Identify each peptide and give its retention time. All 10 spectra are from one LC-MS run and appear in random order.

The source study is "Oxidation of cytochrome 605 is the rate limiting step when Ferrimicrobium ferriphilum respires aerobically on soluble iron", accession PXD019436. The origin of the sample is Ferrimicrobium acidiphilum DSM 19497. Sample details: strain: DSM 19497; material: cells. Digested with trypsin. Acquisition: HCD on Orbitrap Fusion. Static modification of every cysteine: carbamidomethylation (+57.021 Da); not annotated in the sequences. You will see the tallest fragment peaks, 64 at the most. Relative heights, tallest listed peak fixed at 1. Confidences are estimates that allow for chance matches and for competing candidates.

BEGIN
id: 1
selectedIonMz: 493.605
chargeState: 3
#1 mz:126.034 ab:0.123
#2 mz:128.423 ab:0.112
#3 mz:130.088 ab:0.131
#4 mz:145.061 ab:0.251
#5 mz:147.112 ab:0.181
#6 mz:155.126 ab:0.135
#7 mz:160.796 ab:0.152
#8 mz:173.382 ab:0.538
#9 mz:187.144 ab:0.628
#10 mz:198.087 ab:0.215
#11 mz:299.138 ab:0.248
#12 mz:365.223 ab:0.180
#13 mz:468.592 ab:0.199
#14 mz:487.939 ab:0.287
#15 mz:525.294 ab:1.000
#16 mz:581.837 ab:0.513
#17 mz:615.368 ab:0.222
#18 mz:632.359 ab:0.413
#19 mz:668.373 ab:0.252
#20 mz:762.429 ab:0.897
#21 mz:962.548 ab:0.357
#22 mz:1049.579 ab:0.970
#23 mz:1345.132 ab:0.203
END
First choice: GSATISSIFHIFAK
Confidence in the match: near certain, 99%
Peak labels: 130.09 (y1-NH3), 145.06 (b2), 147.11 (y1), 198.09 (b3-H2O), 299.14 (b4-H2O), 365.22 (y3), 525.29 (y9 2+), 581.84 (y10 2+), 615.37 (y5), 632.36 (y11 2+), 762.43 (y6), 962.55 (y8), 1049.58 (y9)
Recorded at 40.1 min

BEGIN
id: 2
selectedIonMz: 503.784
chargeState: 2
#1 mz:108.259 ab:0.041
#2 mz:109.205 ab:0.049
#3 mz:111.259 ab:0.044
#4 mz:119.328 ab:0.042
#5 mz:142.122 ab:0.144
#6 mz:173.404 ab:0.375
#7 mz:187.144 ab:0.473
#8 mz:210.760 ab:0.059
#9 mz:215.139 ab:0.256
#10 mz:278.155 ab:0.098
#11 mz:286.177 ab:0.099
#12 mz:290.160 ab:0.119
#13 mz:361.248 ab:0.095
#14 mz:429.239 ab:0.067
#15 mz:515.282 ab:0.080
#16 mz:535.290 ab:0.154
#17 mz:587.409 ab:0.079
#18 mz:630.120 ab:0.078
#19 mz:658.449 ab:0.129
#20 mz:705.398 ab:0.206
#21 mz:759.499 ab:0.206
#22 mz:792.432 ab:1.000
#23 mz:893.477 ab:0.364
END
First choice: LTSGLSGLMK
Confidence in the match: near certain, 99%
Peak labels: 187.14 (a2), 215.14 (b2), 278.16 (y2), 535.29 (y5), 705.40 (y7), 792.43 (y8), 893.48 (y9)
Recorded at 29.0 min

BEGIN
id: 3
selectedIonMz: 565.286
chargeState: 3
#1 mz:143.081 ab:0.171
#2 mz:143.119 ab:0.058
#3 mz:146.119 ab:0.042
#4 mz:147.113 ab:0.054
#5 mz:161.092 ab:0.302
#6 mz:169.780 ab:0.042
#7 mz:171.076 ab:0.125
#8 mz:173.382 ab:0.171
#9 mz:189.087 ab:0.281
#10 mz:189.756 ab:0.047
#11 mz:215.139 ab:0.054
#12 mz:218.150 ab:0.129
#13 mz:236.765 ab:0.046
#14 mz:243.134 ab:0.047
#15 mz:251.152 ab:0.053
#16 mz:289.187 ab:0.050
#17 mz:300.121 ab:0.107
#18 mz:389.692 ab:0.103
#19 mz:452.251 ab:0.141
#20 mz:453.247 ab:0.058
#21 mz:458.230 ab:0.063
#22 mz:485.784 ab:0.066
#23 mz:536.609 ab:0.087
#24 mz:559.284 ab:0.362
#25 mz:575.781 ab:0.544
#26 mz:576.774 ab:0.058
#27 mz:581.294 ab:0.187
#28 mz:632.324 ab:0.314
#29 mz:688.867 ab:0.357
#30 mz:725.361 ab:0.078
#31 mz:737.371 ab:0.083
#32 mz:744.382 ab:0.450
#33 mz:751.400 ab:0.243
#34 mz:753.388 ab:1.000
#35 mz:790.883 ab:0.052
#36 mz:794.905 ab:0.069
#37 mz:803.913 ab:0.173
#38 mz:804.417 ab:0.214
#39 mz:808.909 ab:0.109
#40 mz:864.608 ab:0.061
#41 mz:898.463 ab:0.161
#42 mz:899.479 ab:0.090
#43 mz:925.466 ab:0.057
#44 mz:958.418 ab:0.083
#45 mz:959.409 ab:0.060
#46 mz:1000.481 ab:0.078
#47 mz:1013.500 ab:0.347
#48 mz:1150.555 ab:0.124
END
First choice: STELLHDFGLEYAAK
Confidence in the match: near certain, 99%
Peak labels: 143.08 (internal AA), 147.11 (y1), 161.09 (a2), 171.08 (b2-H2O), 189.09 (b2), 215.14 (internal EL-CO), 218.15 (y2), 243.13 (internal EL), 251.15 (internal LH), 289.19 (y3), 300.12 (b3-H2O), 389.69 (b7-H2O 2+), 452.25 (y4), 559.28 (precursor-H2O 3+), 575.78 (y10 2+), 581.29 (y5), 632.32 (y11 2+), 688.87 (y12 2+), 744.38 (y13-H2O 2+), 751.40 (y7), 753.39 (y13 2+), 794.91 (y14-H2O 2+), 803.91 (y14 2+), 804.42 (y14 2+ isotope), 898.46 (y8), 1000.48 (b9), 1013.50 (y9), 1150.56 (y10)
Recorded at 34.2 min

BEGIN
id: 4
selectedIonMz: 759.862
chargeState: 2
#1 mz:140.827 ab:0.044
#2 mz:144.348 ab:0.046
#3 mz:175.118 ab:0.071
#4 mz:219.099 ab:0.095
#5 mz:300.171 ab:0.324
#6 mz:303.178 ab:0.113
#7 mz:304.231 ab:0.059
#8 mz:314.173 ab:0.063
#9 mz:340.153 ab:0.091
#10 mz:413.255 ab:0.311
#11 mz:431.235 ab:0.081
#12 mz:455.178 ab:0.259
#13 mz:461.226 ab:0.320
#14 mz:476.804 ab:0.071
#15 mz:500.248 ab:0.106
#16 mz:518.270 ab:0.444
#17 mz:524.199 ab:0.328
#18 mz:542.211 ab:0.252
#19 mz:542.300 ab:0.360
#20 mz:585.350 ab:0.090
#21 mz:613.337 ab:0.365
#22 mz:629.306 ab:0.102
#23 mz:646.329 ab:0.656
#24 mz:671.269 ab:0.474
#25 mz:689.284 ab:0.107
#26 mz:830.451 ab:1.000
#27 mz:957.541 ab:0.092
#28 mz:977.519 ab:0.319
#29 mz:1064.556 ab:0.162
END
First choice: [Gln->pyro-Glu]-QDLDSFALQSQQR
Confidence in the match: near certain, 99%
Peak labels: 175.12 (y1), 303.18 (y2), 340.15 (b3), 431.24 (y3), 455.18 (b4), 518.27 (y4), 524.20 (b5-H2O), 542.21 (b5), 629.31 (y5-NH3), 646.33 (y5), 671.27 (b6-H2O), 689.28 (b6), 830.45 (y7), 977.52 (y8), 1064.56 (y9)
Recorded at 36.5 min

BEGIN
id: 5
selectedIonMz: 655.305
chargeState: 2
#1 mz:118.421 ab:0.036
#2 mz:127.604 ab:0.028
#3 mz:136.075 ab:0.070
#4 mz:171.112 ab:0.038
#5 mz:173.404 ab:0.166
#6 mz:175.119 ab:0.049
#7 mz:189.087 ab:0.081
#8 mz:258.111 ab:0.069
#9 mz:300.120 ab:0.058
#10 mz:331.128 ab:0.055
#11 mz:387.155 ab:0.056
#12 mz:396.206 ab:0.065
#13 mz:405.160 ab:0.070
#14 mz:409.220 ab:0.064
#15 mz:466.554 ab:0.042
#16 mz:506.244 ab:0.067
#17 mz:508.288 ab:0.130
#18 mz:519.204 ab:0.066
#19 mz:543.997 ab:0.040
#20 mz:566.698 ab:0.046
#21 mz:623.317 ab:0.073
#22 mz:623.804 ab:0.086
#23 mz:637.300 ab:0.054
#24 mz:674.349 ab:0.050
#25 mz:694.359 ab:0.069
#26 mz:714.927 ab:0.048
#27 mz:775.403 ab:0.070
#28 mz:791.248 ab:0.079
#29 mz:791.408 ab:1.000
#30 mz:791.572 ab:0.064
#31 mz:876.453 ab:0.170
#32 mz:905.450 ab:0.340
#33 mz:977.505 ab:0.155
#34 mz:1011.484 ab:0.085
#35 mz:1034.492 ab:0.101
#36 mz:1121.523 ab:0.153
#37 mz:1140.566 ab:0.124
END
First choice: TSSENPADVAYR
Confidence in the match: near certain, 99%
Peak labels: 136.08 (Y immonium), 171.11 (internal VA), 175.12 (y1), 189.09 (b2), 258.11 (b3-H2O), 331.13 (internal SEN), 387.16 (b4-H2O), 396.21 (y7 2+), 405.16 (b4), 409.22 (y3), 508.29 (y4), 519.20 (b5), 623.32 (y5), 694.36 (y6), 791.41 (y7), 905.45 (y8), 1034.49 (y9), 1121.52 (y10)
Recorded at 24.9 min

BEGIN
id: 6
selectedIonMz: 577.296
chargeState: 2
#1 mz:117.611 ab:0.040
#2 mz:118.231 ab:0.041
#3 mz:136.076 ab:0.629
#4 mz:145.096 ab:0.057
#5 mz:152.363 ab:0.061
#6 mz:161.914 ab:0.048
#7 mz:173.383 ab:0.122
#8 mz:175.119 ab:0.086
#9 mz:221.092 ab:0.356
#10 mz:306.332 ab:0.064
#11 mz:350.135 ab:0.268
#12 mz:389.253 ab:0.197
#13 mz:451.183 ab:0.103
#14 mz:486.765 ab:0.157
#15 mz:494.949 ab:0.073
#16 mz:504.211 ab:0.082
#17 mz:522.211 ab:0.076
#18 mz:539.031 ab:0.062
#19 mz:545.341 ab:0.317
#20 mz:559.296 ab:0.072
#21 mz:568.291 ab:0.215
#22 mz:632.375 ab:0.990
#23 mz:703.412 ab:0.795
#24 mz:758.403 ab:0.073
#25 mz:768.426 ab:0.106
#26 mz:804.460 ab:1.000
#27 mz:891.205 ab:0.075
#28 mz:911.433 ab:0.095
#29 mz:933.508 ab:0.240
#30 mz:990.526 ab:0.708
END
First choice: YGETASGVTLR
Confidence in the match: near certain, 99%
Peak labels: 136.08 (Y immonium), 175.12 (y1), 221.09 (b2), 350.14 (b3), 389.25 (y3), 451.18 (b4), 486.77 (y10-H2O 2+), 504.21 (b5-H2O), 545.34 (y5), 568.29 (precursor-H2O 2+), 632.38 (y6), 703.41 (y7), 804.46 (y8), 933.51 (y9), 990.53 (y10)
Recorded at 24.3 min

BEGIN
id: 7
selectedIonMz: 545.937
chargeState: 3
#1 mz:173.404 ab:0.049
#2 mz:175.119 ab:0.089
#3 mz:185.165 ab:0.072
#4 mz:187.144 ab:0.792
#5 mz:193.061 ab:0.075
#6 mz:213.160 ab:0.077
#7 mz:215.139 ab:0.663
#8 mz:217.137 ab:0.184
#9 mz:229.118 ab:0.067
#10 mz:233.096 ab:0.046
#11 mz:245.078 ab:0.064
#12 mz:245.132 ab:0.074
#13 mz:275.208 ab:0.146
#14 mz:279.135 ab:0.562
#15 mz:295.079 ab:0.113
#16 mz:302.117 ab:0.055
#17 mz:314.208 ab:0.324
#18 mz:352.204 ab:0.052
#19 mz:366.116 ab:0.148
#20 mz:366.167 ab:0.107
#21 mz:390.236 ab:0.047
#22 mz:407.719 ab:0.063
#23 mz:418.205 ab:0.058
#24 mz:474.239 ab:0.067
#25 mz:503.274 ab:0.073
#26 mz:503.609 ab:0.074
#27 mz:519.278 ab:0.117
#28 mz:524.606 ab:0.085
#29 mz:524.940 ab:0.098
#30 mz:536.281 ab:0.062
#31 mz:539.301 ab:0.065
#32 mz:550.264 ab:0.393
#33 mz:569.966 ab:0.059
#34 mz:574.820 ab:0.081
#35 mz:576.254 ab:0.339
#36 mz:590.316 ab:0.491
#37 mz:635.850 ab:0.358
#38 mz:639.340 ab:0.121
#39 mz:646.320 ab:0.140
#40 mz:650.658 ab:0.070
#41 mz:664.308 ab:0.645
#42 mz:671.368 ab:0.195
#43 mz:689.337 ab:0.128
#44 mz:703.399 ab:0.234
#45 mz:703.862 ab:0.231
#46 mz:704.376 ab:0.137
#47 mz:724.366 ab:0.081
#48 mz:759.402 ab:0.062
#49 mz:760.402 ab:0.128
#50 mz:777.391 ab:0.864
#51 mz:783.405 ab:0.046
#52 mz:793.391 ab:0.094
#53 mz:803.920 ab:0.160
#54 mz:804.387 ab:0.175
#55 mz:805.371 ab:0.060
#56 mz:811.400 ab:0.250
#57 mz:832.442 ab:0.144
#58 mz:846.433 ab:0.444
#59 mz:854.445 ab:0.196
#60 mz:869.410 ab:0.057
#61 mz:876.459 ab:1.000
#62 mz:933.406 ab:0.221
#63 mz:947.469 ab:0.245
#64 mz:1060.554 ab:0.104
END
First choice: M[Oxidation]M[Oxidation]APILDEIAEDKK
Confidence in the match: near certain, 99%
Peak labels: 275.21 (y2), 295.08 (b2), 302.12 (b3-CH4SO), 352.20 (y6 2+), 366.12 (b3), 390.24 (y3), 407.72 (y7-H2O 2+), 474.24 (y8 2+), 519.28 (y4), 524.61 (precursor-CH4SO 3+), 524.94 (precursor-CH4SO 3+ isotope), 576.25 (b5), 590.32 (y5), 635.85 (y11 2+), 671.37 (y12 2+), 689.34 (b6), 703.40 (y6), 832.44 (y7), 869.41 (b8-CH4SO), 933.41 (b8), 947.47 (y8), 1060.55 (y9)
Further peaks fit a co-eluting peptide: TLVINPYDR, 2+, precursor 545.80. Ions: 175.12 (y1), 215.14 (b2), 314.21 (b3), 550.26 (y4), 664.31 (y5), 777.39 (y6), 876.46 (y7)
Recorded at 28.7 min

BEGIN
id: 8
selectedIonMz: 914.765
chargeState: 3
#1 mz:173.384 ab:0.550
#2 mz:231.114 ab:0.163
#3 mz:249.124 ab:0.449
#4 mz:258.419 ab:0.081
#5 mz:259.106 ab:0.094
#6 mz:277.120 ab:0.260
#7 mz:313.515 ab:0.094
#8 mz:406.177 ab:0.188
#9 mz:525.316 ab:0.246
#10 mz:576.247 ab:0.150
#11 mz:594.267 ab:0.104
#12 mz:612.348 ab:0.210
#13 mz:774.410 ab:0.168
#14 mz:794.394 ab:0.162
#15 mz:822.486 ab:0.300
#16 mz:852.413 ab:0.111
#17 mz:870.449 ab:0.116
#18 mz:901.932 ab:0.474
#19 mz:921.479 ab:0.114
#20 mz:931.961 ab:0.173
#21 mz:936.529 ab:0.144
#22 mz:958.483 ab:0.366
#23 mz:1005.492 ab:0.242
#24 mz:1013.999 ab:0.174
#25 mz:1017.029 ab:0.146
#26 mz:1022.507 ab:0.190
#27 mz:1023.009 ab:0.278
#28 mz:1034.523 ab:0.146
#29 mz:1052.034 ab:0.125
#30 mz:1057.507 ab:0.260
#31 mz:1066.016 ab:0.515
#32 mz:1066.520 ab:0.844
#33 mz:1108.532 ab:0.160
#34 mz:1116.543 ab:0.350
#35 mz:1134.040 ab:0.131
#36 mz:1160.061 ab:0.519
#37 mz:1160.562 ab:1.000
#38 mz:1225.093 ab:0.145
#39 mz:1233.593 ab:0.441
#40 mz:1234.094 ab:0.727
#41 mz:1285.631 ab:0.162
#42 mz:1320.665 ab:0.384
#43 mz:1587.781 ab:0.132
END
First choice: EFFSTSQLSQFM[Oxidation]DQNNPLSGLAHK
Confidence in the match: near certain, 99%
Peak labels: 249.12 (a2), 259.11 (b2-H2O), 277.12 (b2), 406.18 (b3-H2O), 525.32 (y5), 612.35 (y6), 794.39 (y14 2+), 822.49 (y8), 901.93 (y16 2+), 936.53 (y9), 958.48 (y17 2+), 1014.00 (y18-NH3 2+), 1022.51 (y18 2+), 1023.01 (y18 2+ isotope), 1057.51 (y19-NH3 2+), 1066.02 (y19 2+), 1066.52 (y19 2+ isotope), 1116.54 (y20 2+), 1160.06 (y21 2+), 1160.56 (y21 2+ isotope), 1225.09 (y22-NH3 2+), 1233.59 (y22 2+), 1234.09 (y22 2+ isotope), 1587.78 (y14)
Recorded at 40.4 min

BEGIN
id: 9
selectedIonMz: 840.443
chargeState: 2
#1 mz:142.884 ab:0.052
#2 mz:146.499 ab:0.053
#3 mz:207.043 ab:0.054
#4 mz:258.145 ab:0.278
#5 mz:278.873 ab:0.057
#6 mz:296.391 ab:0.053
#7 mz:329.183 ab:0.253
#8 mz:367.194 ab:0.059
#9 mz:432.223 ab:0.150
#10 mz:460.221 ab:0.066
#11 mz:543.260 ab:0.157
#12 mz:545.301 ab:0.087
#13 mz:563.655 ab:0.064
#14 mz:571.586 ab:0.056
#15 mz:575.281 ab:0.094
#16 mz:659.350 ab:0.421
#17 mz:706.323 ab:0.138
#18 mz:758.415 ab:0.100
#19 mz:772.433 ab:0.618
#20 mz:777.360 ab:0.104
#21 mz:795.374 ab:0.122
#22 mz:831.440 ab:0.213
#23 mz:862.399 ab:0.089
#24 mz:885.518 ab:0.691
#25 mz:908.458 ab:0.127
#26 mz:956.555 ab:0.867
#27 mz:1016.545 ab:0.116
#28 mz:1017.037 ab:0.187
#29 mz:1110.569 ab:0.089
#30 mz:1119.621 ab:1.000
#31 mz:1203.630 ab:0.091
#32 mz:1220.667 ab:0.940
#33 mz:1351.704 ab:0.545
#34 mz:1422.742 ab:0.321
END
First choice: TGVAMTYALLNLQER
Confidence in the match: near certain, 99%
Peak labels: 258.15 (b3), 329.18 (b4), 432.22 (y3), 460.22 (b5), 543.26 (b6-H2O), 545.30 (y4), 659.35 (y5), 706.32 (b7-H2O), 772.43 (y6), 777.36 (b8-H2O), 795.37 (b8), 831.44 (precursor-H2O 2+), 885.52 (y7), 908.46 (b9), 956.56 (y8), 1119.62 (y9), 1203.63 (y10-NH3), 1220.67 (y10), 1351.70 (y11), 1422.74 (y12)
Recorded at 41.5 min

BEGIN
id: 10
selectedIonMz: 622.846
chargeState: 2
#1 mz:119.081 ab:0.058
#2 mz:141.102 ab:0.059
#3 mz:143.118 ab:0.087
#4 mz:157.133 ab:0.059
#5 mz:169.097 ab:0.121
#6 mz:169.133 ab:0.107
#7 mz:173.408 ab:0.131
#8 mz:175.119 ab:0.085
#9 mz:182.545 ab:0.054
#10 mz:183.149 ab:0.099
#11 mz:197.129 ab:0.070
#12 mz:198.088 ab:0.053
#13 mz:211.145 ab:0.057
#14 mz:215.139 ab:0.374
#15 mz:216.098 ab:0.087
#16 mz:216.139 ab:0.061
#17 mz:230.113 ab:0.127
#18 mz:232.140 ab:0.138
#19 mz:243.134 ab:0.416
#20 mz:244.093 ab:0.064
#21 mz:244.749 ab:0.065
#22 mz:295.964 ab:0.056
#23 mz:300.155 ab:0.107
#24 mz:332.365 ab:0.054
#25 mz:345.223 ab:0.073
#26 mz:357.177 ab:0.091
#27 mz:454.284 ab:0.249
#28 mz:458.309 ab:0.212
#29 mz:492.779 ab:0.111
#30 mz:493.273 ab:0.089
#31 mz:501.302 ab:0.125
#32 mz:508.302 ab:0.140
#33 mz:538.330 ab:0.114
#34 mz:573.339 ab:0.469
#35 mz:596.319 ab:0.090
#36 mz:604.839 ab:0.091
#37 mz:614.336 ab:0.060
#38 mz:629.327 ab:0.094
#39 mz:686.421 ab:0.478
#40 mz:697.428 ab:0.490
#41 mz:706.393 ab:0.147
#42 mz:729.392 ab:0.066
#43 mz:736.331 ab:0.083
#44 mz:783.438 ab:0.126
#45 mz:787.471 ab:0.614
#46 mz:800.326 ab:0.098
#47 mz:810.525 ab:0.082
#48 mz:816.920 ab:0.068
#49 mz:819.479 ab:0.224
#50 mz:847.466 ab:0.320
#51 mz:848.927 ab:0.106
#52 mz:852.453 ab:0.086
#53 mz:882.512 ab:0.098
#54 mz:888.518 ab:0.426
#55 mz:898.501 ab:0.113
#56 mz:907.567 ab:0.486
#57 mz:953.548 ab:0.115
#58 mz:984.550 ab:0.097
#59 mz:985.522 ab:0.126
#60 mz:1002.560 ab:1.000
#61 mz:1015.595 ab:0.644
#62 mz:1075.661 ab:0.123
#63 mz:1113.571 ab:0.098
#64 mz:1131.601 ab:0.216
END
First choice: LENTTLDLLGR
Confidence in the match: near certain, 99%
Peak labels: 175.12 (y1), 198.09 (internal NT-H2O), 215.14 (a2), 216.10 (internal NT), 232.14 (y2), 243.13 (b2), 244.09 (internal EN), 345.22 (y3), 357.18 (b3), 458.31 (y4), 492.78 (y9-H2O 2+), 493.27 (y9-NH3 2+), 573.34 (y5), 614.34 (precursor-NH3 2+), 686.42 (y6), 787.47 (y7), 888.52 (y8), 984.55 (y9-H2O), 1002.56 (y9), 1131.60 (y10)
Recorded at 34.2 min